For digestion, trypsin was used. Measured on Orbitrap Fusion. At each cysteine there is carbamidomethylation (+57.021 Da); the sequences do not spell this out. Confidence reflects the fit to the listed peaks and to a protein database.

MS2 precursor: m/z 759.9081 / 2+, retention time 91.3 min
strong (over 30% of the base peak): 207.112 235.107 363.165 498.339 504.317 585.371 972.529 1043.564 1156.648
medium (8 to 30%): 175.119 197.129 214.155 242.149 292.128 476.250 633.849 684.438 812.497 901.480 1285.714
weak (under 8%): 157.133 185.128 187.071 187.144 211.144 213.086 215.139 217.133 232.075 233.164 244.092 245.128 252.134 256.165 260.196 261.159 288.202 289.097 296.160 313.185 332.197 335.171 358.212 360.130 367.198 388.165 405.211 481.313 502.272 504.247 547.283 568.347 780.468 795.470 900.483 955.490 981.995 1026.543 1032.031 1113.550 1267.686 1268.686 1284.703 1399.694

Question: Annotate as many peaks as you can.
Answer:
y1 175.12
y2 288.20
y4 498.34
y5 585.37
y6 684.44
y7 812.50
y8 972.53
y9 1043.56
y10 1156.65
y11 1284.70
b2 235.11
b3 363.17
b4 476.25
b5 547.28
y4-NH3 481.31
y5-NH3 568.35
y7-NH3 795.47
y9-NH3 1026.54
y11-NH3 1267.69
y11-H2O++ 633.85
a2 207.11
a3 335.17
internal IA-CO 157.13
internal IA 185.13
internal PI 211.14
internal QI-CO 214.16
internal AC 232.08
internal QI 242.15
internal CQ 289.10
internal YQ 292.13
internal QIA 313.19
internal ACQ 360.13
internal CQV 388.17
internal YQI 405.21
y11-NH3 isotope 1268.69
y11 isotope 1285.71

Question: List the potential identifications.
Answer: AYQIACQVSPILR (prob. 99%)

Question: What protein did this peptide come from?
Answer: Phospholipid/glycerol acyltransferase domain-containing protein (SPO0716, Q5LVI5, Ruegeria pomeroyi), residues 231 to 243.

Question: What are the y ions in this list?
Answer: y1, y2, y4, y5, y6, y7, y8, y9, y10 and y11.